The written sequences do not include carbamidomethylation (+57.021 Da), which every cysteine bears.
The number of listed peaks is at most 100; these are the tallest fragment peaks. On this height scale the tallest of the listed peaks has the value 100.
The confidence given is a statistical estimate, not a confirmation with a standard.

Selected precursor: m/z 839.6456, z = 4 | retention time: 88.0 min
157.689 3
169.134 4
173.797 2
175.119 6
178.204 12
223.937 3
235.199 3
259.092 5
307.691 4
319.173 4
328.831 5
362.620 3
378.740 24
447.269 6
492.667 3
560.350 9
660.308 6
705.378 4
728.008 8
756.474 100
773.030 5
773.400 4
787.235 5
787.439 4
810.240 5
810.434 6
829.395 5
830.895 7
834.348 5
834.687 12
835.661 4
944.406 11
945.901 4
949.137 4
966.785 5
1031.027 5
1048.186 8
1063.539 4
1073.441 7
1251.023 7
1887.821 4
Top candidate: (-17.03)-QALEEFQKEVSSCHCAPCQGNGVPVLKGSR, probability 0.60
Fragment annotation: 175.119 y1; 259.092 int. EE; 319.173 y3; 378.740 y7++; 447.269 y4; 560.350 y5; 756.474 y7; 834.348 b22+++; 834.687 b22+++ 13C; 944.406 b16++; 1251.023 b22++; 1887.821 b16

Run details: Origin (species): Macaca mulatta. Conditions of this sample: material: depleted plasma; health: cortical injury of primary motor cortex; time: 14 days after injury (before second infusion). Proteolysis was carried out with trypsin. Fragmentation by HCD; spectra measured on Orbitrap Fusion Lumos.